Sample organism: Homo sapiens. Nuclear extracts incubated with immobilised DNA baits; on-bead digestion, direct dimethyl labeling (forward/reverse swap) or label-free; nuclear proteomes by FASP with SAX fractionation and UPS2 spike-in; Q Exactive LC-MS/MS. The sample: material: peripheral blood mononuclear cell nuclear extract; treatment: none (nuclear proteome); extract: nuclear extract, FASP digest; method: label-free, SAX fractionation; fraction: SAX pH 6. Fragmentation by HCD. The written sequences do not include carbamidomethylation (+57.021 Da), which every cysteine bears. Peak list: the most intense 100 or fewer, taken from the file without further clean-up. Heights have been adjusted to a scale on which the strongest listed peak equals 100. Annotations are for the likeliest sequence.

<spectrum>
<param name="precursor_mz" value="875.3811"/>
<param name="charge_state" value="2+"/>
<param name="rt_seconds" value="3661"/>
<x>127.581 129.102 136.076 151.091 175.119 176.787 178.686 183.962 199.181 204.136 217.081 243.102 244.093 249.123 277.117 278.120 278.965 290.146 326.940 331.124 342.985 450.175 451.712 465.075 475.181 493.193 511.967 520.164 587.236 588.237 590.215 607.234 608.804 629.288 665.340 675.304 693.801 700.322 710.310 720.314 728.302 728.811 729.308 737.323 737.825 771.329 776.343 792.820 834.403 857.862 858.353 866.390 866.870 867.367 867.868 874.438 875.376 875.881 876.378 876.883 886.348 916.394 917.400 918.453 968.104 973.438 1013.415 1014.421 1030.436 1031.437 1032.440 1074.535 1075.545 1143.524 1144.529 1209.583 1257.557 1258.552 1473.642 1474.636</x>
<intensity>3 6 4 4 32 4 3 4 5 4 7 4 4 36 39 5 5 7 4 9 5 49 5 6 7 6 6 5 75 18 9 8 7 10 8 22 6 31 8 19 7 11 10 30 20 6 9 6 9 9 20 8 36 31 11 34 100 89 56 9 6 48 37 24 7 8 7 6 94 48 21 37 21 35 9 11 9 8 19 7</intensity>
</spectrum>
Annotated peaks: 175.119 = y1; 217.081 = internal ES; 244.093 = internal EN; 249.123 = a2; 277.117 = b2; 278.120 = b2 isotope; 290.146 = y2; 331.124 = internal SEN; 450.175 = y3; 475.181 = b4-H2O; 493.193 = b4; 587.236 = y4; 588.237 = y4 isotope; 590.215 = b5-NH3; 607.234 = b5; 629.288 = y10^2+; 693.801 = y11^2+; 700.322 = y5; 720.314 = b6; 728.811 = y12-NH3^2+; 729.308 = y12-NH3^2+ isotope; 737.323 = y12^2+; 737.825 = y12^2+ isotope; 866.870 = parent-NH3^2+; 867.367 = parent-NH3^2+ isotope; 867.868 = parent-NH3^2+ 2nd isotope; 875.376 = parent^2+; 875.881 = parent^2+ isotope; 876.378 = parent^2+ 2nd isotope; 876.883 = parent^2+ 3rd isotope; 916.394 = y7; 917.400 = y7 isotope; 1013.415 = y8-NH3; 1014.421 = y8-NH3 isotope; 1030.436 = y8; 1031.437 = y8 isotope; 1032.440 = y8 2nd isotope; 1143.524 = y9; 1144.529 = y9 isotope; 1257.557 = y10; 1258.552 = y10 isotope; 1473.642 = y12; 1474.636 = y12 isotope
Candidate sequences: {"FESENINSEIHCDR": "almost certain, 99%"}
Mods: only the fixed ones
Calculated mass: 1748.7424 Da
Mass error: +3.0 ppm
Cleavages seen: 11 of 13
Residues whose order the peaks leave open: F1-E2, S8-E9